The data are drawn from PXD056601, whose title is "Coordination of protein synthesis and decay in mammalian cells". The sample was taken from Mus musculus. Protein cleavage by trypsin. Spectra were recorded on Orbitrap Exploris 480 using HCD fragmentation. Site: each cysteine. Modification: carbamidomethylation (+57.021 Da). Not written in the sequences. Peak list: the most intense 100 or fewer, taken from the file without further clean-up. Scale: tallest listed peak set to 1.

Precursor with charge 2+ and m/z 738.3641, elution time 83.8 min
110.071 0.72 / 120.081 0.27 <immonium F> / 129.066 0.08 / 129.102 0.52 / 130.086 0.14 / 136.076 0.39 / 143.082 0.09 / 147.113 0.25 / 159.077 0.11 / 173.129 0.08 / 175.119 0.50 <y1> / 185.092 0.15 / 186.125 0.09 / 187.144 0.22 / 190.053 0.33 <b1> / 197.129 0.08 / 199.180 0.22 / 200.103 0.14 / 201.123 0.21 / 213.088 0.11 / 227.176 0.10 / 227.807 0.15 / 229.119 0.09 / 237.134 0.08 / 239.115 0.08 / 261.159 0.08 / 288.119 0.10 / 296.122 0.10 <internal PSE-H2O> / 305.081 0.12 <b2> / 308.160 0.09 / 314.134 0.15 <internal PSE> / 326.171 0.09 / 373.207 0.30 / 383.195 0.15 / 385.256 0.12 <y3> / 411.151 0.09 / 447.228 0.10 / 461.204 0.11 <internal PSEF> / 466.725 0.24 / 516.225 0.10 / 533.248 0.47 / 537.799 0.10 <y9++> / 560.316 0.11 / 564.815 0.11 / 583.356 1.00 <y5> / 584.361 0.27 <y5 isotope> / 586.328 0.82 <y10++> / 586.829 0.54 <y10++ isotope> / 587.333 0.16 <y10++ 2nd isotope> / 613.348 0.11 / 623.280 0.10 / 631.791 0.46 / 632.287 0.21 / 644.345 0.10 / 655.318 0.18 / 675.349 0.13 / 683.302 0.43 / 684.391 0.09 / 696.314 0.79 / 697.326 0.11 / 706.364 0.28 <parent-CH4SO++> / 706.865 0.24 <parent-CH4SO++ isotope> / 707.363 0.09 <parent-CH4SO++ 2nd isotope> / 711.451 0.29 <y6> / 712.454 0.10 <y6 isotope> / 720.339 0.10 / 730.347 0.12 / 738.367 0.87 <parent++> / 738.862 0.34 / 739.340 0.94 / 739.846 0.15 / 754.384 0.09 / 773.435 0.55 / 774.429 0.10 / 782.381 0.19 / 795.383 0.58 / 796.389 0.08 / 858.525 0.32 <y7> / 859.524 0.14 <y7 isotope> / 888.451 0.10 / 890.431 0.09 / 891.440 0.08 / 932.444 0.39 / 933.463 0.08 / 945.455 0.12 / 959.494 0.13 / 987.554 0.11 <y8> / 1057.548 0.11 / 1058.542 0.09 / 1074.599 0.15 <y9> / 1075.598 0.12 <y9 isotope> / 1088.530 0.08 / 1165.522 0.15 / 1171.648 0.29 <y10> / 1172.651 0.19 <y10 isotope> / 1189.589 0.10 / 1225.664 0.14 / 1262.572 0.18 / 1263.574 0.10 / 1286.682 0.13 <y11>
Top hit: (ac)-M(ox)DPSEFKPTPLR
P(correct): 99%
Also possible: none in contention
Elemental formula: C65H102N16O21S; Precursor error: +0.7 ppm; Intensity explained: 36%; Cleavages seen: 9 of 11; Protein: DNA repair protein SWI5 homolog (Swi5, A0A0A0MQ99); Protein positions: 1-12; Species: Mus musculus